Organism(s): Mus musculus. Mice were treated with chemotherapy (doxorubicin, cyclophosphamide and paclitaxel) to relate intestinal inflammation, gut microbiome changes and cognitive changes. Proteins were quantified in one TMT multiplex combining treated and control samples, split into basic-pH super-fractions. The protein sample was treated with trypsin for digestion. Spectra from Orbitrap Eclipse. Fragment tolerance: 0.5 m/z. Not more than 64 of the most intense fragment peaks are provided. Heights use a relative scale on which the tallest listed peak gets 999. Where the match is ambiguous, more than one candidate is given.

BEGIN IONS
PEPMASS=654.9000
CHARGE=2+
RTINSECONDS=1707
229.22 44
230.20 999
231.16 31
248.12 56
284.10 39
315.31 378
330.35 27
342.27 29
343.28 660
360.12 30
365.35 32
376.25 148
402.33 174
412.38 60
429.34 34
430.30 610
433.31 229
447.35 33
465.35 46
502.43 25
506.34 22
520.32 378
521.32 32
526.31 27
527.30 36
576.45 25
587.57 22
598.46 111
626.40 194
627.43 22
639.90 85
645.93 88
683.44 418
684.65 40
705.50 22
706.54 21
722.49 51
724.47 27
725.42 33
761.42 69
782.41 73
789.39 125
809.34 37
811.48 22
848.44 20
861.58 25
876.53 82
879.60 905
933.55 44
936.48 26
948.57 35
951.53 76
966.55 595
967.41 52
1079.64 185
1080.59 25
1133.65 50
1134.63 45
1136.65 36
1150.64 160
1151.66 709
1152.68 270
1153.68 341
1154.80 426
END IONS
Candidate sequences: {"[+229.1629]-LSPVYSGK[+229.1629]": 0.99}
Modified residues: a TMT 6/10/11-plex tag on the N-terminus and a TMT 6/10/11-plex tag on K8
Elemental formula: C55[13C]8H103N11[15N]2O16
Theoretical neutral mass: 1307.7855 Da
Error: -0.0 ppm
Intensity explained: 57%
Bonds covered: 7 of 7
Protein match: von Willebrand factor (Vwf, Q8CIZ8)
Taxon: Mus musculus
Measured neutral mass: 1307.785 Da
Annotation:
315.31,a1
342.27,y4(2+)
343.28,b1
376.25,y1
402.33,a2
412.38,b2-H2O
430.30,b2
433.31,y2
520.32,y3
521.32,y3 isotope
527.30,b3
598.46,a4
626.40,b4
627.43,b4 isotope
645.93,precursor-H2O(2+)
683.44,y4
782.41,y5
789.39,b5
848.44,a6
861.58,y6-H2O
876.53,b6
879.60,y6
933.55,b7
948.57,y7-H2O
966.55,y7
967.41,y7 isotope